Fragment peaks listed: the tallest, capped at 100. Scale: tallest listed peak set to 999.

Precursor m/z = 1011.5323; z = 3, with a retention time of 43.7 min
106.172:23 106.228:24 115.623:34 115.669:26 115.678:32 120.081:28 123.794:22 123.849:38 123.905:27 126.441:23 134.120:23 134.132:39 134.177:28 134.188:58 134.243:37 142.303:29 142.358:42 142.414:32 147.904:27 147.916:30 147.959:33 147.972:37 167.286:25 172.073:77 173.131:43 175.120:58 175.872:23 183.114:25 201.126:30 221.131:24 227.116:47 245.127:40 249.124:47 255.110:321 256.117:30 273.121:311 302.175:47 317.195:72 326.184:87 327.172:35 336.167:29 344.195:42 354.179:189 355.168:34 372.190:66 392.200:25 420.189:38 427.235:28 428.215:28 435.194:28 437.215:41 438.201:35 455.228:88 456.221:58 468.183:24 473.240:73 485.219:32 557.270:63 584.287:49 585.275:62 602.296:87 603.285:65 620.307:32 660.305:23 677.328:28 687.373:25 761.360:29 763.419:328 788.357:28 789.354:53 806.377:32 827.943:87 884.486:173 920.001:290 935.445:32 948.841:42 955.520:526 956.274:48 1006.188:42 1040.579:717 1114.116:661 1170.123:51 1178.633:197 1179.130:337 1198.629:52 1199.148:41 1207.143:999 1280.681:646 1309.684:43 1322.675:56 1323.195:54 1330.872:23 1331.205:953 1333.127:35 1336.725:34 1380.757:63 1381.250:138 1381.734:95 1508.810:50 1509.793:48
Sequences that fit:
1. GNTVTFGEFGLAALEPAWITNRQIEAAR: very strong
Molecular formula: C136H210N38O41
Calculated monoisotopic mass: 3031.5516 Da
Precursor mass error: +7.7 ppm
Share of listed intensity explained: 79%
Bond coverage: 16 of 27
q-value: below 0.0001
Protein match: Large ribosomal subunit protein uL16 (rplP, A0A8S0W1Z0)
Precursor neutral mass: 3031.575 Da
Residues whose order the peaks leave open: G1-N2, G10-L11, P16-R22, Q23-E25
Explained peaks: 120.08 is imm. F | 172.07 is b2 | 173.13 is internal TV-CO | 175.12 is y1 | 183.11 is internal TV-H2O | 201.13 is internal TV | 221.13 is internal TF-CO | 245.13 is a3 | 249.12 is internal TF | 255.11 is b3-H2O | 273.12 is b3 | 302.18 is internal TVT | 317.20 is y3 | 344.20 is y6++ | 354.18 is b4-H2O | 355.17 is b4-NH3 | 372.19 is b4 | 435.19 is internal TFGE | 455.23 is b5-H2O | 473.24 is b5 | 602.30 is b6-H2O | 603.29 is b6-NH3 | 620.31 is b6 | 660.31 is b7-NH3 | 677.33 is b7 | 763.42 is y13++ | 788.36 is b8-H2O | 789.35 is b8-NH3 | 806.38 is b8 | 827.94 is y14++ | 884.49 is y15++ | 920.00 is y16++ | 935.45 is b9-H2O | 955.52 is y17++ | 1040.58 is y19++ | 1114.12 is y20++ | 1170.12 is y21-NH3++ | 1178.63 is y21++ | 1179.13 is y21++ iso1 | 1198.63 is y22-NH3++ | 1207.14 is y22++ | 1280.68 is y23++ | 1322.68 is y24-NH3++ | 1331.21 is y24++ | 1508.81 is y13-NH3

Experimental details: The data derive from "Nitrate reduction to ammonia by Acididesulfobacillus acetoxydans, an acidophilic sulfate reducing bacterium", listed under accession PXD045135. Sampled organism(s): Acididesulfobacillus acetoxydans. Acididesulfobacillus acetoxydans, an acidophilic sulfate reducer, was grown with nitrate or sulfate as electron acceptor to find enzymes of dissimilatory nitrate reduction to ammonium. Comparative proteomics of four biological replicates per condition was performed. The sample: strain: DSM 29876; material: cells; medium: anoxic basal medium with glycerol and yeast extract; time: mid-exponential phase; treatment: sulfate as electron acceptor (20 mM sulfate). Protease: trypsin. These are HCD spectra acquired on Orbitrap Exploris 480.